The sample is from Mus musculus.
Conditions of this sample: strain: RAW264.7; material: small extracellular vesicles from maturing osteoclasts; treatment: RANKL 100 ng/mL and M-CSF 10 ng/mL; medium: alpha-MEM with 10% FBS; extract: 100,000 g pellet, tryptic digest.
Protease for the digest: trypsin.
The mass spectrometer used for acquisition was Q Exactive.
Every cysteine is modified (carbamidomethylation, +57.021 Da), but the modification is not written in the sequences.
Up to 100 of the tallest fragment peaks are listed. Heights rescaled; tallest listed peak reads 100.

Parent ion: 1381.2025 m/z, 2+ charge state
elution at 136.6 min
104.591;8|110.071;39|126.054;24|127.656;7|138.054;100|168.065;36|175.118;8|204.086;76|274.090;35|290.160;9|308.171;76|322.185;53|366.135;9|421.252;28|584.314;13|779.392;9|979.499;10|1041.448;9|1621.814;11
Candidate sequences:
* GLHLYGTQGNVGLTNAWSIIQTDFR [0.90]
Formula: C124H189N35O37 | Calculated monoisotopic mass: 2760.3984 Da | Error: -2.9 ppm | Cleavages seen: 8 of 24 | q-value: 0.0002 | Source protein: Tetraspanin-4 (Tspan4, Q9DCK3) | Location: 122-146 | Precursor neutral mass: 2760.390 Da | Order taken from the database: G1-H3, G6-V11, G12-W17, S18-I19, I20-D23
Ions assigned: 175.12 is y1 | 322.19 is y2 | 779.39 is y6 | 979.50 is y8 | 1621.81 is y14 | 308.17 is b3 | 421.25 is b4 | 584.31 is b5 | 290.16 is b3-H2O | 110.07 is imm. H